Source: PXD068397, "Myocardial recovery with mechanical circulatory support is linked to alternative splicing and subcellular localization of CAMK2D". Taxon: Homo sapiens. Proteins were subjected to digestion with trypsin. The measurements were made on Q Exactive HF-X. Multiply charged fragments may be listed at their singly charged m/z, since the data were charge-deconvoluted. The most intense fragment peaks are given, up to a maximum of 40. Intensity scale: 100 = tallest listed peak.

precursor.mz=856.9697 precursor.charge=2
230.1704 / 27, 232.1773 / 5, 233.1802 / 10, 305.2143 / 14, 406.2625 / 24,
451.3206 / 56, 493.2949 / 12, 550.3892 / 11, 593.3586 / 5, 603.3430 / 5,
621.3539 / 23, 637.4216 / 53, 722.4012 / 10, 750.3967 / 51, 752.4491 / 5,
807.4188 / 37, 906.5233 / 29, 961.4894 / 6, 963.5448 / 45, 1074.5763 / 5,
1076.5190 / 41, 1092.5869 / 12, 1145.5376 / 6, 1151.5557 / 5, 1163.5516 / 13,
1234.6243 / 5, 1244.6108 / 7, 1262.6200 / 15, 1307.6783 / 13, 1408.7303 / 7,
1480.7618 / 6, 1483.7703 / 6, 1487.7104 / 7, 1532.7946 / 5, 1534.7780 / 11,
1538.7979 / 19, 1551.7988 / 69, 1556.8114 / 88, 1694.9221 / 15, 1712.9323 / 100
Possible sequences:
  [+304.2071]-TSQEGPGDSVK[+304.2071], probability 99%
Modified residues: a TMTpro tag on the N-terminus and a TMTpro tag on K11 | Elemental formula: C60[13C]14H123N15[15N]4O26 | Theoretical neutral mass: 1711.9238 Da | Precursor mass error: +0.6 ppm | Matched intensity: 68% | Bonds covered: 9 of 10 | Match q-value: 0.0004 | Protein match: Kinesin light chain 4 (KLC4, Q9NSK0) | Location: 518-528 | Observed mass: 1711.925 Da | Order not fixed by the main ion series: P6-G7
Peak annotations: intact tag (305.2143), b1 (406.2625), y1 (451.3206), b2 (493.2949), y2 (550.3892), a3 (593.3586), b3-H2O (603.3430), b3 (621.3539), y3 (637.4216), a4 (722.4012), b4 (750.3967), y4 (752.4491), b5 (807.4188), y6 (906.5233), b7 (961.4894), y7 (963.5448), y8-H2O (1074.5763), b8 (1076.5190), y8 (1092.5869), b9-H2O (1145.5376), b9 (1163.5516), a10 (1234.6243), b10-H2O (1244.6108), b10 (1262.6200), y10 (1307.6783), precursor (1712.9323)